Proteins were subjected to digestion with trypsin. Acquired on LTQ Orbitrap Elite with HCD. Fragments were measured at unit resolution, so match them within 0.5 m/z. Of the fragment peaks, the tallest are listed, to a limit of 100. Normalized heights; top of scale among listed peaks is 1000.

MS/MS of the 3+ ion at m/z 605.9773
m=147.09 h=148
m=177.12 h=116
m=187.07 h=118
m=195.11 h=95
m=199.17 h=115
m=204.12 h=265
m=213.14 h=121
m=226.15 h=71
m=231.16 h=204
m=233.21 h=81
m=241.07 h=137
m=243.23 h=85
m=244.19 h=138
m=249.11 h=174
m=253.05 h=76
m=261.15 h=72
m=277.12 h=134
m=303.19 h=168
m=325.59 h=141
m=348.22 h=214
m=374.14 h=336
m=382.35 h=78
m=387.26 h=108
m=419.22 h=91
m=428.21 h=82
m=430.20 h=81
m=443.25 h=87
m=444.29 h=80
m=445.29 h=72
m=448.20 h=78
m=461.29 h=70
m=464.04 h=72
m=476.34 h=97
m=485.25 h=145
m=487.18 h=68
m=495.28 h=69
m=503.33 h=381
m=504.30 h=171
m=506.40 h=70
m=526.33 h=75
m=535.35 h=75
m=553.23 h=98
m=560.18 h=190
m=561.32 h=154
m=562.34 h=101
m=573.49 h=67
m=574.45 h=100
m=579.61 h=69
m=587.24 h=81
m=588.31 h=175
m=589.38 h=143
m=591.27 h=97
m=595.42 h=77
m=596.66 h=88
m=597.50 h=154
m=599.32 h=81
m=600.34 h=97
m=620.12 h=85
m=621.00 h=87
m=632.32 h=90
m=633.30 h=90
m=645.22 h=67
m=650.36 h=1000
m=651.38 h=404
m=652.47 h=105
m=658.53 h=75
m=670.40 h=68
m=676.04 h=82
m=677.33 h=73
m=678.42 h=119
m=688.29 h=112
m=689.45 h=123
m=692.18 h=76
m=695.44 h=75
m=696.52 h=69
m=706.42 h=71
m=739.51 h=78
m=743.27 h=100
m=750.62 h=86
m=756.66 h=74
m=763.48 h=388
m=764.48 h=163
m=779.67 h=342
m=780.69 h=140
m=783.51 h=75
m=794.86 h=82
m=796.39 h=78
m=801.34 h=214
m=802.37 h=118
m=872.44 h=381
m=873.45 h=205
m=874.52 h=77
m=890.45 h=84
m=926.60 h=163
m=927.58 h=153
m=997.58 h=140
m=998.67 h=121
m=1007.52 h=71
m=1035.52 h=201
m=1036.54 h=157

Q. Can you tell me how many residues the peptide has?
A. Length: 16 residues.

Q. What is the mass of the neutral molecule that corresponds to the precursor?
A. 1814.910 Da, found by subtracting 1.00728 from the m/z and multiplying the difference by 3.

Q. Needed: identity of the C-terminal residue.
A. K (lysine).

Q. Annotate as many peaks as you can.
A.
mz,ion
147.09,y1 +K
204.12,y2 +G
303.19,y3 +V
374.14,y4 +A
503.33,y5 +E
650.36,y6 +F
763.48,y7 +L
382.35,y7(2+)
464.04,y8(2+) +Y
997.58,y9 +A
620.12,y11(2+) +KI
677.33,y12(2+) +D
779.67,y14(2+) +GF
706.42,b6
890.45,b8 +IA
187.07,y2-17
485.25,y5-18
632.32,y6-18
633.30,y6-17
241.07,b2-18
560.18,b5-18
688.29,b6-18
801.34,b7-18
872.44,b8-18
1035.52,b9-18
504.30,y5 13C
651.38,y6 13C
764.48,y7 13C
873.45,b8-18 13C
1036.54,b9-18 13C

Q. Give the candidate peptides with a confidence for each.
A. EEGFDKIAYLFEAVGK, secure

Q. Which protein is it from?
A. Rubrerythrin (Ccel_1869, B8I374, Ruminiclostridium cellulolyticum), residues 99 to 114.

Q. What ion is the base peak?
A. Ion y6 is the peak at m/z 650.36: the last 6 residues (FEAVGK), charge 1+.

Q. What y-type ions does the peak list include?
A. y1, y2, y3, y4, y5, y6, y7, y8, y9, y11, y12 and y14.

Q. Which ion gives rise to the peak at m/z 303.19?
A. m/z 303.19 is labelled y3, which refers to the last 3 residues (VGK), charge 1+.